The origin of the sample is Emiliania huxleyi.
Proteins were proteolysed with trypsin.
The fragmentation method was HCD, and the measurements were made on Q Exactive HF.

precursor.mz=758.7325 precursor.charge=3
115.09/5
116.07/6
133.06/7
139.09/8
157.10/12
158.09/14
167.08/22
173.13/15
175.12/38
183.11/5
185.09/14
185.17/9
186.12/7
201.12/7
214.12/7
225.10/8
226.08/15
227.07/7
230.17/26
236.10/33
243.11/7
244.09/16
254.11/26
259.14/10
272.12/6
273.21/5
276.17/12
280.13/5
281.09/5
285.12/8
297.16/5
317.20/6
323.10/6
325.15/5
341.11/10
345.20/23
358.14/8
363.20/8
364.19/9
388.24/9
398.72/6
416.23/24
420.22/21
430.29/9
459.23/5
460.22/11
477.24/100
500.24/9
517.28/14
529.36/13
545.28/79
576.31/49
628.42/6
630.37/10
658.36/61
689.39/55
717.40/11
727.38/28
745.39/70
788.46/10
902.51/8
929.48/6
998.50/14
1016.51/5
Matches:
1. [TMT6plex]-DAELSPSSIDQNVLVGGSTR | 99%
PTMs: a TMT 6/10/11-plex tag on the N-terminus | Molecular formula: C92[13C]4H161N26[15N]O36 | Calculated monoisotopic mass: 2273.1702 Da | Error: +2.4 ppm | Cleavages seen: 16 of 19 | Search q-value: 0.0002 | Taxon: Emiliania huxleyi
Labelled peaks:
157.10	int VG
158.09	y1-NH3
167.08	int SP-H2O
173.13	int LS-CO
175.12	y1
183.11	int LS-H2O
185.09	int SP
186.12	int NV-CO
201.12	int LS
214.12	int NV
230.17	whole tag
243.11	int QN
244.09	int DQ
254.11	int SPS-H2O
259.14	y2-NH3
272.12	int SPS
276.17	y2
317.20	a1
345.20	b1
358.14	int DQN
363.20	y3
388.24	a2
416.23	b2
420.22	y4
459.23	y5-H2O
460.22	y5-NH3
477.24	y5
500.24	int PSSID
517.28	a3
545.28	b3
576.31	y6
630.37	a4
658.36	b4
689.39	y7
717.40	a5
727.38	b5-H2O
745.39	b5
788.46	y8
902.51	y9
929.48	b7
998.50	b8-H2O
1016.51	b8